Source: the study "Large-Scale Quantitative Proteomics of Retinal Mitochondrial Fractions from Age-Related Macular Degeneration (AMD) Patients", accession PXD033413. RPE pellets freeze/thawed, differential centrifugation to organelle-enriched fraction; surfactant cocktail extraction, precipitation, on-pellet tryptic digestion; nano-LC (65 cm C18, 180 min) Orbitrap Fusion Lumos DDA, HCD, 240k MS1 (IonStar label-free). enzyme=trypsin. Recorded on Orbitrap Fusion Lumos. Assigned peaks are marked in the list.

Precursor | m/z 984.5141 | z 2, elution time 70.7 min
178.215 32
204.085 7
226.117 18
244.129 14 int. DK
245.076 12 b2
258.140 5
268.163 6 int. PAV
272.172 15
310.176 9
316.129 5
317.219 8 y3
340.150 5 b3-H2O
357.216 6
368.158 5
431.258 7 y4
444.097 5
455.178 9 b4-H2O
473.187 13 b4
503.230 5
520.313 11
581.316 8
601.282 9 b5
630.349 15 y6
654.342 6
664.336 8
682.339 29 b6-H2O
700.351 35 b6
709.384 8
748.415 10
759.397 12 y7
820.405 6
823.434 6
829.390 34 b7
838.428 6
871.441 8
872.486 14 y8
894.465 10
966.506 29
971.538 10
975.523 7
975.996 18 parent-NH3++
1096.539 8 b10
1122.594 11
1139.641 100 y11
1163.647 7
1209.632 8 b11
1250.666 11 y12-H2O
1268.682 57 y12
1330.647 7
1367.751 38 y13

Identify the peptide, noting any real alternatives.
EDLDKVEPAVIEAQNAVK
Estimated confidence: 99%

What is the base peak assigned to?
It is y11 at m/z 1139.641: the last 11 residues (PAVIEAQNAVK), charge 1+.

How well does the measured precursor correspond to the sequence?
The calculated m/z equals 984.5178; accordingly, the error equals -3.8 ppm.